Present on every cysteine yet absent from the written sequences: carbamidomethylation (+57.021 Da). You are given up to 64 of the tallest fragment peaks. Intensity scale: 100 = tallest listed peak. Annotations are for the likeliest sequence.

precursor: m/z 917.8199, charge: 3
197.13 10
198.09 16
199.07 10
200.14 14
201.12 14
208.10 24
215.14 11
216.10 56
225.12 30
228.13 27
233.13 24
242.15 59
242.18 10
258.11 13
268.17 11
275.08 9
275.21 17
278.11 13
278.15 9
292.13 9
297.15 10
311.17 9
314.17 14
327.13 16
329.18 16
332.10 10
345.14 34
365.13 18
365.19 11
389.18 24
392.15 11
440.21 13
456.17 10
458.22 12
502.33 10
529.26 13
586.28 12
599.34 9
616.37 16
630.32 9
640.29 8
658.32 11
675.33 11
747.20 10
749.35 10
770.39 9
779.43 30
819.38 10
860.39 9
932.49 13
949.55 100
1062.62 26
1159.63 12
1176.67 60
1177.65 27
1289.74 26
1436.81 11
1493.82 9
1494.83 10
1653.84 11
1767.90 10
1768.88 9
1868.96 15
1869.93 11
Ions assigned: 197.13 int(LT-H2O) | 198.09 int(QS-H2O) | 200.14 int(IN-CO) | 215.14 int(LT) | 216.10 int(QS) | 225.12 b2-NH3 | 228.13 int(IN) | 242.15 b2 | 258.11 int(QE) | 275.08 int(NC) | 275.21 y2 | 311.17 b3-H2O | 314.17 int(ELA) | 327.13 int(SQE-H2O) | 329.18 b3 | 332.10 int(NCG) | 345.14 int(SQE) | 365.13 int(CGF) | 392.15 int(YNN) | 440.21 b4-NH3 | 458.22 int(SQEL) | 502.33 y4 | 586.28 b5 | 599.34 y5-NH3 | 616.37 y5 | 770.39 b7 | 779.43 y6 | 949.55 y8 | 1062.62 y9 | 1159.63 y10-NH3 | 1176.67 y10 | 1289.74 y11 | 1436.81 y12 | 1493.82 y13 | 1494.83 y13 isotope | 1767.90 y15 | 1868.96 y16
Matches:
#1 LQSQELALTNCGFINIGLYNNLKK [confident, 98%]
Calculated mass: 2750.4425 Da
Error: -1.7 ppm
Explained intensity: 70%
Cleavages seen: 16 of 23
From protein: Vesicle-fusing ATPase (PF3D7_0303000, O77313)
Position in protein: 10-33
Taxon: Plasmodium falciparum
Measured neutral mass: 2750.438 Da
Residues whose order the peaks leave open: L1-Q2, Q4-E5, L6-A7, N10-C11, G17-L18, N21-L22

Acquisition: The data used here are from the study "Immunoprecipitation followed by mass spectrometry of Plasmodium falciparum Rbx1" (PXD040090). The sample analysed here came from Plasmodium falciparum 3D7. Experimental condition: genotype: episomal PfRbx1-myc expression; treatment: Myc-Trap immunoprecipitation; extract: anti-Myc immunoprecipitate eluate. Proteins were subjected to digestion with trypsin. How were the spectra acquired? On Q Exactive HF, using HCD.